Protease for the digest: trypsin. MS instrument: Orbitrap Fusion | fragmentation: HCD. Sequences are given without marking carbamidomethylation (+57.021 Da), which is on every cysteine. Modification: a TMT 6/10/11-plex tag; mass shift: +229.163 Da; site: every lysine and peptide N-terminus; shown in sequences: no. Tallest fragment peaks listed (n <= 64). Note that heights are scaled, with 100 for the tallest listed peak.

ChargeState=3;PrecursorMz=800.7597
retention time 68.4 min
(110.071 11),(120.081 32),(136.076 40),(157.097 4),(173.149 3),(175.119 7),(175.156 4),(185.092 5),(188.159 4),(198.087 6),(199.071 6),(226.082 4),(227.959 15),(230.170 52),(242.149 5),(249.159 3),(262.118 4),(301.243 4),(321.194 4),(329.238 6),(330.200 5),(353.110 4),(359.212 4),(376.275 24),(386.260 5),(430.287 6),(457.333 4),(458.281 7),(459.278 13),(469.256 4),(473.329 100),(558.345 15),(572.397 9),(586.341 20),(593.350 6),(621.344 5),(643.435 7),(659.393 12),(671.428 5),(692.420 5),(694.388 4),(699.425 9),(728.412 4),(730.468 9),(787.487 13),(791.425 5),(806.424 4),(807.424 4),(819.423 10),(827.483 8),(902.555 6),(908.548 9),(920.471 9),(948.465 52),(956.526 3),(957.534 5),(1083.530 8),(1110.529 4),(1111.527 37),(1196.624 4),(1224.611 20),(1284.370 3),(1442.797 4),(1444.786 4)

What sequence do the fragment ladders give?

Precursor: m/z 800.7597; charge: 3+; neutral mass: 2399.257 Da.

y series, read from the C-terminus, starting from water plus a proton (19.018):
y1 376.275: +357.257 = K(+229.16)
y2 473.329: +97.054 = P
y3 572.397: +99.068 = V
y4 643.435: +71.038 = A
y5 730.468: +87.033 = S
y6 787.487: +57.019 = G
Last y ion to MH+: 1612.78 = an open gap

The b ions, taken from the N-terminus, build up from a proton (1.007):
b2 459.278: +458.271 = maybe Q + T, after taking off the terminal +229.16; order not shown
b3 558.345: +99.067 = V
b4 659.393: +101.048 = T
b5 819.423: +160.030 = C(+57.02)
b6 948.465: +129.042 = E
b7 1111.527: +163.062 = Y
b8 1224.611: +113.084 = L/I

The complement of y 787.487 lies 389.17 from b 1224.611: an open gap

These steps get as far as <gap 458.271>VTCEYL<gap 389.17>GSAVPK, leaving the gaps open. Read L as L or I.

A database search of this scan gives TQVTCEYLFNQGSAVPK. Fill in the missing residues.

- [+229.1629]-TQ: calculated 458.269, observed 458.271
- FNQ: calculated 389.170, observed 389.17
Peptide mass: 2399.256 Da (calculated).

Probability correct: 99%
Identified fragments: 120.08 Imm-F | 136.08 Imm-Y | 230.17 tag ion | 262.12 int(FN) | 376.28 y1 | 458.28 y7^2 | 459.28 b2 | 473.33 y2 | 558.35 b3 | 572.40 y3 | 643.44 y4 | 659.39 b4 | 730.47 y5 | 787.49 y6 | 791.43 y12^2 | 819.42 b5 | 920.47 a6 | 948.47 b6 | 1083.53 a7 | 1111.53 b7 | 1196.62 a8 | 1224.61 b8